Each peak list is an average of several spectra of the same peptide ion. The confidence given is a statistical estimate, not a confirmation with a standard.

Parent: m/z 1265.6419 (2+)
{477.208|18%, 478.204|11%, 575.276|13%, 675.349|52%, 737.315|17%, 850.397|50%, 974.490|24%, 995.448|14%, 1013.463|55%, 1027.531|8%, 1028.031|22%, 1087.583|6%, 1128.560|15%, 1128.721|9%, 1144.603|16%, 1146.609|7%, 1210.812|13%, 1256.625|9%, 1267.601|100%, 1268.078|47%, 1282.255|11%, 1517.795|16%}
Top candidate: FQGGSPYIYPLYGLGELPQGFAR, probability 90%
Molecular formula: C121H172N28O32
Calculated monoisotopic mass: 2529.2692 Da
Fragment assignments:
b9+	1013.46
y6+	675.35
b8+	850.40
y9+	974.49
b5+	477.21
b7+	737.32
y11+	1144.60
y14+	1517.80
b9-H2O+	995.45
b5+ iso1	478.20
prec-H2O++	1256.63
y18++	1027.53
y10+	1087.58

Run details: Sample origin: Zea mays. Ion dissociation was performed by CID.